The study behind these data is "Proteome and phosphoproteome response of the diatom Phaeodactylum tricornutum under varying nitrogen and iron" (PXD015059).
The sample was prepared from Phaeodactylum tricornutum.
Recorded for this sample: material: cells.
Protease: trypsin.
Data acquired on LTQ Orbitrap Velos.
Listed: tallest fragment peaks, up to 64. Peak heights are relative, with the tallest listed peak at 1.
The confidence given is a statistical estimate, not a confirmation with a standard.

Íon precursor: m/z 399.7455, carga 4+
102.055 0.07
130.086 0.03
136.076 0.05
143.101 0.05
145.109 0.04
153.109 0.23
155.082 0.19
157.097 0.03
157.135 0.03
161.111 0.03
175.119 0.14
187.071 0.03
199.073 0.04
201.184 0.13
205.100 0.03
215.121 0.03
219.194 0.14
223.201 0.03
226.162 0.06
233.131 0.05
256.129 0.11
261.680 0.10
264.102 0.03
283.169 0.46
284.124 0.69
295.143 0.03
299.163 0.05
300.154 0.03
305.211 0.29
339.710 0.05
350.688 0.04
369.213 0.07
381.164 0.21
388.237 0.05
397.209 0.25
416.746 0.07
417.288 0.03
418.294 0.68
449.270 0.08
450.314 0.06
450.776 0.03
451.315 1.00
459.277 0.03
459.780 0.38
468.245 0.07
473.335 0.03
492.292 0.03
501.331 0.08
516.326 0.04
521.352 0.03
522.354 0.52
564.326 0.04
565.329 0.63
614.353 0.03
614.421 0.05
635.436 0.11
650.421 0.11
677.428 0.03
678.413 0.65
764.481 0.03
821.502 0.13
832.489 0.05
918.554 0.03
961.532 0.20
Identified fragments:
451.315: y1+
226.162: y1++
522.354: y2+
261.680: y2++
635.436: y3+
764.481: y4+
821.502: y5+
918.554: y6+
459.780: y6++
516.326: y7++
418.294: b1+
565.329: b2+
678.413: b3+
832.489: b5+
961.532: b6+
450.776: y6-H2O++
501.331: b2-CH4SO+
650.421: a3+
155.082: internal PG
187.071: internal GE
284.124: internal PGE
300.154: internal GEL
397.209: internal LPGE
468.245: internal PGELA
102.055: imm E
305.211: cleaved tag
Possible identities:
- [iTRAQ8plex]-LM[Oxidation]LPGELAK[iTRAQ8plex], high, 99%
Modifications: an iTRAQ 8-plex tag on the N-terminus, oxidation on M2 and an iTRAQ 8-plex tag on K9
Theoretical neutral mass: 1594.9578 Da
Mass error: -3.1 ppm
Stretches of unproven order: none